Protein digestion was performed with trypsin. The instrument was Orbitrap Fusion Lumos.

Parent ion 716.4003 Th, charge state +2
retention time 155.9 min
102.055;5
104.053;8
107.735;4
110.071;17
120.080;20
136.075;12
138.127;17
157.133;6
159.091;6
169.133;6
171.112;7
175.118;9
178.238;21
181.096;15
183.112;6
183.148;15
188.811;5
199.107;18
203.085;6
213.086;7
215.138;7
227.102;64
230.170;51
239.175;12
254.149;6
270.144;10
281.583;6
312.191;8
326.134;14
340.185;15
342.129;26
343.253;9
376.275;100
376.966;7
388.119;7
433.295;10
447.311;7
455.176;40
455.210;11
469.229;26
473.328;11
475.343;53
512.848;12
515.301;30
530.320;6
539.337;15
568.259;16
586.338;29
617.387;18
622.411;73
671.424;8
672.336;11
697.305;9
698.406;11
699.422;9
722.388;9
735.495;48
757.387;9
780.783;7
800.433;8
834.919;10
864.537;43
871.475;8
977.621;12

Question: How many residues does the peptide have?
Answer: The peptide has 10 residues.

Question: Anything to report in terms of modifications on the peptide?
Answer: Yes, the peptide has acetylation on the N-terminus and a TMT 6/10/11-plex tag on K10.

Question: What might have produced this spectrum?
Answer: (+42.01)-ADPEIELFVK(+229.16), firm

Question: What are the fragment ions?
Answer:
- 102.055: imm. E
- 120.080: imm. F
- 230.170: whole tag
- 326.134: b3
- 340.185: int PEI
- 342.129: int DPE
- 376.275: y1
- 455.176: b4
- 455.210: int DPEI
- 469.229: int PEIE
- 475.343: y2
- 568.259: b5
- 622.411: y3
- 697.305: b6
- 735.495: y4
- 864.537: y5
- 977.621: y6

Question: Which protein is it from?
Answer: CLIC N-terminal domain-containing protein (CLIC2, A0ABI7VSX9), residues 2 to 11.

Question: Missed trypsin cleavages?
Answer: No site was missed.

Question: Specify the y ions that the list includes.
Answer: y1, y2, y3, y4, y5 and y6.